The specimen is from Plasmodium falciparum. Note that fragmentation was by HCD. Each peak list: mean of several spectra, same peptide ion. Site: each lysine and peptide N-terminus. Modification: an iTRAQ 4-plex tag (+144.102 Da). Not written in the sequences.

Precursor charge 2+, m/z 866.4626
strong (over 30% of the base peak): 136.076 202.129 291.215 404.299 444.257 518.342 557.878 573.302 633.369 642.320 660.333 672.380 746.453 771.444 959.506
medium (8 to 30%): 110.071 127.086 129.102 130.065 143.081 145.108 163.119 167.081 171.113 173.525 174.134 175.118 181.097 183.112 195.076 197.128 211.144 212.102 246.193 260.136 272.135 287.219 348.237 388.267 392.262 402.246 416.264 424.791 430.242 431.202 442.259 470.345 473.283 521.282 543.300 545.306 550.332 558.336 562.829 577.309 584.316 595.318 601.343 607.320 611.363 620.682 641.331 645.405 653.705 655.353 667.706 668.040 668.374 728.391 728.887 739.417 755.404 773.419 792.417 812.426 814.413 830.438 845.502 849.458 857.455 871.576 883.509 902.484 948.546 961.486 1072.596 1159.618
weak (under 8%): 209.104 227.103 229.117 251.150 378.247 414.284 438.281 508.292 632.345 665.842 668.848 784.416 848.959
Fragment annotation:
175.118,y1
402.246,y3
473.283,y4
601.343,y5
672.380,y6
771.444,y7
902.484,y8
959.506,y9
1072.596,y10
1159.618,y11
202.129,b1
444.257,b3
573.302,b4
660.333,b5
773.419,b6
830.438,b7
961.486,b8
272.135,y2-NH3
584.316,y5-NH3
655.353,y6-NH3
642.320,b5-H2O
755.404,b6-H2O
812.426,b7-H2O
174.134,a1
287.219,a2
416.264,a3
545.306,a4
632.345,a5
857.455,prec-H2O(2+)
145.108,cleaved tag
Proposed peptide: GLEESLGMVAQALNR 99%
PTMs: only the fixed ones
Theoretical neutral mass: 1730.9107 Da
Explained intensity: 41%
Residues the ladder does not order: L2-E3, L13-N14